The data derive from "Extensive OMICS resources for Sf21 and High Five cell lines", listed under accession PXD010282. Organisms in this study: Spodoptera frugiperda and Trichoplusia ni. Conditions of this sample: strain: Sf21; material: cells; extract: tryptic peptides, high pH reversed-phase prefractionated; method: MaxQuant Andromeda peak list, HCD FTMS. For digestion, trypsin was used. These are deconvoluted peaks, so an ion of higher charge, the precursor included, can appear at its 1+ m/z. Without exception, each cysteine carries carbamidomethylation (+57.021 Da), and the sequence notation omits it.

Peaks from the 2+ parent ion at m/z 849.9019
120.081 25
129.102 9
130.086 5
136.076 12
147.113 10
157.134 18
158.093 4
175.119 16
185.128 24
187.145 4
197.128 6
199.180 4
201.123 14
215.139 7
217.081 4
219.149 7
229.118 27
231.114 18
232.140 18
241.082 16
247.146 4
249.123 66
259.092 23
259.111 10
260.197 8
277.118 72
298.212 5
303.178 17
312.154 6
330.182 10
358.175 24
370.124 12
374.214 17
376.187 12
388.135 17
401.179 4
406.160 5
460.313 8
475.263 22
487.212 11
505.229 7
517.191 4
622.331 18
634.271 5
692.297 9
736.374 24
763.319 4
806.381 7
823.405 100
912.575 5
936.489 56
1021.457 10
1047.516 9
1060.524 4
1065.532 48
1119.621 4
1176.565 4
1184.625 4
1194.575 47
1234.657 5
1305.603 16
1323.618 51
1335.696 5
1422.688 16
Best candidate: EFVEEEISNFTAAGR [0.99]
Mods: none
Monoisotopic mass: 1697.7897 Da
Mass error: -0.3 ppm
Explained intensity: 78%
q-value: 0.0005
Assigned peaks: 175.119 is y1, 232.140 is y2, 303.178 is y3, 374.214 is y4, 475.263 is y5, 622.331 is y6, 736.374 is y7, 823.405 is y8, 936.489 is y9, 1065.532 is y10, 1194.575 is y11, 1323.618 is y12, 1422.688 is y13, 277.118 is b2, 376.187 is b3, 505.229 is b4, 634.271 is b5, 763.319 is b6, 158.093 is y1-17, 806.381 is y8-17, 1047.516 is y10-18, 1176.565 is y11-18, 1305.603 is y12-18, 358.175 is b3-18, 249.123 is a2, 201.123 is IS internal, 219.149 is FV-28 internal, 229.118 is VE internal, 241.082 is EE-18 internal, 247.146 is FV internal, 259.092 is EE internal, 370.124 is EEE-18 internal, 388.135 is EEE internal, 120.081 is imm. F